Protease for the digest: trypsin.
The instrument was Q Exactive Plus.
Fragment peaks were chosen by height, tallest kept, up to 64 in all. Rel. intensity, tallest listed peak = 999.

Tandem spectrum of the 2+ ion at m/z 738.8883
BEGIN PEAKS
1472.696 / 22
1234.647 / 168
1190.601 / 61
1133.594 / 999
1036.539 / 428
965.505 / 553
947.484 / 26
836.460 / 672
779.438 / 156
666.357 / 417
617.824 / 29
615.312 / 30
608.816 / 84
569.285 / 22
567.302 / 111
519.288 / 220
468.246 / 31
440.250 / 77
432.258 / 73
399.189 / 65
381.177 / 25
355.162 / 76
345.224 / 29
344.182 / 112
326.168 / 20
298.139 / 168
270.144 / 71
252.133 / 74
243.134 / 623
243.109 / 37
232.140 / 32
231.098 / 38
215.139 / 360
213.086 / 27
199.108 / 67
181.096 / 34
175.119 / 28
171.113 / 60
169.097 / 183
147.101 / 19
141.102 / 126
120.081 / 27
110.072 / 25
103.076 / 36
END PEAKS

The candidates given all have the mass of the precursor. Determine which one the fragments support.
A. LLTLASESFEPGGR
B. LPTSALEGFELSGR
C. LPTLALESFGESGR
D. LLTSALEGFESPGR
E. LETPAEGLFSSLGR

LETPAEGLFSSLGR (E).

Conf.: almost certain
Fragment assignments: 120.081: imm. F | 141.102: PA-CO internal | 169.097: PA internal | 171.113: GL internal | 175.119: y1 | 181.096: TP-H2O internal | 199.108: TP internal | 213.086: ET-H2O internal | 215.139: a2 | 231.098: ET internal | 232.140: y2 | 243.134: b2 | 252.133: TPA-H2O internal | 270.144: TPA internal | 298.139: PAE internal | 326.168: b3-H2O | 344.182: b3 | 345.224: y3 | 355.162: PAEG internal | 399.189: ETPA internal | 432.258: y4 | 468.246: PAEGL internal | 519.288: y5 | 567.302: y11²⁺ | 608.816: y12-H2O²⁺ | 615.312: PAEGLF internal | 617.824: y12²⁺ | 666.357: y6 | 779.438: y7 | 836.460: y8 | 965.505: y9 | 1036.539: y10 | 1133.594: y11 | 1234.647: y12